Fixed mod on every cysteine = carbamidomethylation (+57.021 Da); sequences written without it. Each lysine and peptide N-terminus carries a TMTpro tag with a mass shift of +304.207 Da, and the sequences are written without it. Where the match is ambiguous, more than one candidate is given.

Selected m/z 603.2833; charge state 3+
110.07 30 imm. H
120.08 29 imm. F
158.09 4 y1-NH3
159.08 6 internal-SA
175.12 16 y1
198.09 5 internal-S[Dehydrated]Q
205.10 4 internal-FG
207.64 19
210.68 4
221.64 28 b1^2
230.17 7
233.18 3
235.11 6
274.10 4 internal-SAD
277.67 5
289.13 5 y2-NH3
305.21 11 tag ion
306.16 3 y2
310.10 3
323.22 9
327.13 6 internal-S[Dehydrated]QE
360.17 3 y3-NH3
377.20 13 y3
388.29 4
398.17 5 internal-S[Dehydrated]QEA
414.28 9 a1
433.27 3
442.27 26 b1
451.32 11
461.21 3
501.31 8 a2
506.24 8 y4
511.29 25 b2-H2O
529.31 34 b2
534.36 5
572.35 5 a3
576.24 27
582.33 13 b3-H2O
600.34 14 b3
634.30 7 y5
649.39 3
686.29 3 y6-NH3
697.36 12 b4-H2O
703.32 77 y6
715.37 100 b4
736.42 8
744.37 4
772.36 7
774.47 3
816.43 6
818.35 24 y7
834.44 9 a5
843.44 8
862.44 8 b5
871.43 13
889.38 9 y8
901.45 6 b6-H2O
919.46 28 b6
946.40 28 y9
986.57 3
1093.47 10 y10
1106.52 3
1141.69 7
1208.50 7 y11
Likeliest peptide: HSADFGADS[Dehydrated]QEAMR
Reliability: fairly confident, 90%
Not ruled out: -
Theoretical neutral mass: 1806.8280 Da
Mass error: +0.0 ppm
Cleavages seen: 13 of 13
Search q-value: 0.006
Source protein: Myoglobin (MB, A0A9F2N9H4)
Species: Python bivittatus

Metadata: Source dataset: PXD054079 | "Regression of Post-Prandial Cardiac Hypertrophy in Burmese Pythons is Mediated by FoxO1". The sample comes from Python bivittatus. Experimental condition: material: heart ventricle tissue; mixed: pooled feeding timepoints (TMT multiplex). Digested with trypsin. The instrument in this experiment was Q Exactive HF-X. Charge deconvolution was applied to those fragments whose charge was readable.